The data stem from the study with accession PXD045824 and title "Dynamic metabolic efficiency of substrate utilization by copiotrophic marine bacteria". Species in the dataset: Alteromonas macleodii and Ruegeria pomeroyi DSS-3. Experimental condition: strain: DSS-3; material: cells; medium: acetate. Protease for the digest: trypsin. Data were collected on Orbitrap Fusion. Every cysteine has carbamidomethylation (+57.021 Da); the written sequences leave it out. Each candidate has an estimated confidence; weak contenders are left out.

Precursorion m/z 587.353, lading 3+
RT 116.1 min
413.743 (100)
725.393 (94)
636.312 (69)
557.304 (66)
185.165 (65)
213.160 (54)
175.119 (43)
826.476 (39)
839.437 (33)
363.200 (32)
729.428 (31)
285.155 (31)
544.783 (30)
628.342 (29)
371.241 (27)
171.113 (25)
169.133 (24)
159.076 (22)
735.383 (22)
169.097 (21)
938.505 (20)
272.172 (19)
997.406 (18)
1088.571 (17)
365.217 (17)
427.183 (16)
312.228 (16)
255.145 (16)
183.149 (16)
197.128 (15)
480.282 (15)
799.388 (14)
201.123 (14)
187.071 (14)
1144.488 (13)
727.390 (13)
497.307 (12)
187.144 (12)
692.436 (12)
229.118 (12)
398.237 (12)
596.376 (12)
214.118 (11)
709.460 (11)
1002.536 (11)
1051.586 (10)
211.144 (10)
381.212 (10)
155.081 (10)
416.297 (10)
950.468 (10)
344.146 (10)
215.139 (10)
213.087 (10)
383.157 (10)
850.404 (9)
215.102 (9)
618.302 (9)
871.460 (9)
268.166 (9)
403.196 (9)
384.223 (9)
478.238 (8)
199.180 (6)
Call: VIVLNGLLVNPAGEVPR, probability 99%
Mods: none
Molecular formula: C80H138N22O22
Share of listed intensity explained: 55%
Bonds covered: 12 of 16
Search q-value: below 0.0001
From protein: Muticopper oxidase domain protein (SPO3671, Q5LM92)
Position in protein: 216-232
Species: Ruegeria pomeroyi
Precursor neutral mass: 1759.037 Da
Residues whose order the peaks leave open: V1-I2, L4-G6, G13-E14
Annotated peaks:
159.076 → internal-GE-28
169.097 → internal-PA
169.133 → internal-VP-28
171.113 → internal-GL
175.119 → y1
185.165 → a2
187.071 → internal-GE
197.128 → internal-VP
201.123 → internal-EV-28
213.160 → b2
214.118 → internal-VN
229.118 → internal-EV
255.145 → y2-17
272.172 → y2
285.155 → internal-LNG
312.228 → b3
363.200 → y7^2+
371.241 → y3
384.223 → internal-VLNG
398.237 → internal-LNGL
557.304 → y5
596.376 → b6
628.342 → y6
692.436 → b7-17
709.460 → b7
725.393 → y7
839.437 → y8
938.505 → y9
1051.586 → y10